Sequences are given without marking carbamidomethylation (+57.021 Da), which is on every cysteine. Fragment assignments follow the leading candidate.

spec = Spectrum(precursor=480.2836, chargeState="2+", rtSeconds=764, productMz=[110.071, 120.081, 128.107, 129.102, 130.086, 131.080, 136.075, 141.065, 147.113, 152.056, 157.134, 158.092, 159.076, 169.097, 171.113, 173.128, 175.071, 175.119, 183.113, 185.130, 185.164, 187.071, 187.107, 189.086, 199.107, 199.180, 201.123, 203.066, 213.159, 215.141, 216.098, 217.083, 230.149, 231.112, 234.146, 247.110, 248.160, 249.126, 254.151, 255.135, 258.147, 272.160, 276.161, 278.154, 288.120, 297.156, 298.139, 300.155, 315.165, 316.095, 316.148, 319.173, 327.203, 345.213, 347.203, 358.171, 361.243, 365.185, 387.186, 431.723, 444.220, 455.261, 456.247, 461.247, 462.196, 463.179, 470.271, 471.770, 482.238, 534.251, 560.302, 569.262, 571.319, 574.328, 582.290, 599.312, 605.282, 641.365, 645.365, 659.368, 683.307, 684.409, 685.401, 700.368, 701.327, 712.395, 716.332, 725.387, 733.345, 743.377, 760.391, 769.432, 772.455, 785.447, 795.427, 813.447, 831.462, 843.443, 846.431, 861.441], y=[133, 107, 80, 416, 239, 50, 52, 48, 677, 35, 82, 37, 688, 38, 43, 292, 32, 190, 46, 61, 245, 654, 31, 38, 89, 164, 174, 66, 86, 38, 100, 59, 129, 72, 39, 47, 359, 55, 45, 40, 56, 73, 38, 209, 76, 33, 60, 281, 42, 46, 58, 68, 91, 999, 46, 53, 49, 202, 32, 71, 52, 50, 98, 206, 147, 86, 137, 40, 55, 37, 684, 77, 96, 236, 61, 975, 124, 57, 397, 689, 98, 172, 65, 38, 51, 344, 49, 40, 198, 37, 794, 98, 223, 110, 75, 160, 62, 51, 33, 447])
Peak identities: y1 +K at 147.113, y2 +T at 248.160, y3 +I at 361.243, b4 at 470.271, b5 +E at 599.312, b5++ at 300.155, b6 +I at 712.395, b7 +T at 813.447, y1-H2O at 129.102, y1-NH3 at 130.086, y2-H2O at 230.149, y7-H2O at 785.447, b5-NH3 at 582.290, b7-H2O at 795.427, a5 at 571.319, precursor-NH3++ at 471.770
Proposed peptide: REALEITK, probability 85%; other, probability 15%
Modified residues: none
Molecular formula: C41H74N12O14
Intensity explained: 26%
Backbone bonds with an ion: 4 of 7
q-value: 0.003
Protein match: NADP-dependent oxidoreductase domain-containing protein (LOC538060, A0ABI0NIP5)
Location: 32-39
Residues whose order the peaks leave open: R1-L4
Probably mixed in: VTDALNATR (2+), giving y1 at 175.119, b2 at 201.123, b3 at 316.148, y3 at 347.203, b4 at 387.186, y4 at 461.247, y5 at 574.328, y6 at 645.365, y7 at 760.391, y8 at 861.441

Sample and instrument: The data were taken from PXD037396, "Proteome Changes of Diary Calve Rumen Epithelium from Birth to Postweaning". Sampled organism(s): Bos taurus. Sample details: strain: Holstein; material: rumen epithelium. Protease used: trypsin. Mass spectrometer: Q Exactive HF. Fragmentation method: HCD.